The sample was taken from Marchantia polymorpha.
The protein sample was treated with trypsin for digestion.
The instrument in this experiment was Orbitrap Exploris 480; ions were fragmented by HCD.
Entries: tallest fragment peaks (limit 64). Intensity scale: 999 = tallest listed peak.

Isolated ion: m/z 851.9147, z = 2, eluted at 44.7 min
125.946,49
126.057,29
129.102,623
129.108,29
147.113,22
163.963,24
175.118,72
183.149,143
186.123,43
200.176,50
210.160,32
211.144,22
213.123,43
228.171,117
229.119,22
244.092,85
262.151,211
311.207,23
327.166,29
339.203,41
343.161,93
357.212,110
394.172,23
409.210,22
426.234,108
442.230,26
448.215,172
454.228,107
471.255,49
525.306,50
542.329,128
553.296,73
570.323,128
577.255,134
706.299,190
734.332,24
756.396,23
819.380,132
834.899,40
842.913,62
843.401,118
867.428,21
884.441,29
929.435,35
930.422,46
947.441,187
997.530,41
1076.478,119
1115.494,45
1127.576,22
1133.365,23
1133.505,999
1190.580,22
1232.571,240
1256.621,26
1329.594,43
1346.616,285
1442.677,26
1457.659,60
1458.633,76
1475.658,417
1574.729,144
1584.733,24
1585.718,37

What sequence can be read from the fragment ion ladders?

Precursor at m/z 851.9147 and 2+, hence neutral mass 1701.815 Da.

y ladder (C-terminus first), start = water + proton (19.018):
y1 175.118: +156.100 = R
y2 262.151: +87.033 = S
y ion 448.215: +186.064 = a gap that fits W, or A + D, or E + G (order open)
y ion 577.255: +129.040 = E
y ion 706.299: +129.044 = E
y ion 819.380: +113.081 = L/I
y ion 947.441: +128.061 = Q
y ion 1076.478: +129.037 = E
y ion 1133.505: +57.027 = G
y ion 1232.571: +99.066 = V
y ion 1346.616: +114.045 = N
y ion 1475.658: +129.042 = E
y ion 1574.729: +99.071 = V
What remains between the final y ion and the whole peptide (MH+)? 128.09 = K

From the N-terminus, the b series, with one proton (1.007) as its origin:
b2 228.171: +227.164 = a gap that fits K + V (order open)
b3 357.212: +129.041 = E
b4 471.255: +114.043 = N
b5 570.323: +99.068 = V
b ion 884.441: +314.118 = a gap that fits Q + W (order open)
b ion 997.530: +113.089 = L/I

Combined: KVENVGEQLEE[186.064 Da]SR. These steps give only the mass of each gap. L stands for leucine or isoleucine, which have the same mass.

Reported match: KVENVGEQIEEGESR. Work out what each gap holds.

186.064: GE, 186.064 by calculation
Calculated mass 1701.817 Da; observed 1701.815 Da.

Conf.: secure
Peak identities:
1133.51,y10
1475.66,y13
1346.62,y12
1232.57,y11
262.15,y2
706.30,y6
947.44,y8
448.22,y4
1574.73,y14
577.26,y5
819.38,y7
542.33,a5
570.32,b5
1076.48,y9
843.40,precursor-NH3++
228.17,b2
357.21,b3
454.23,b4-NH3
343.16,int VEN
244.09,int EN
1458.63,y13-NH3
553.30,b5-NH3
175.12,y1
842.91,precursor-H2O++
1457.66,y13-H2O
200.18,a2
471.26,b4
930.42,y8-NH3
1115.49,y10-H2O
1329.59,y12-NH3
997.53,b9
339.20,b3-H2O
929.44,y8-H2O
210.16,b2-H2O
884.44,b8
442.23,int VENV
211.14,b2-NH3
229.12,int VE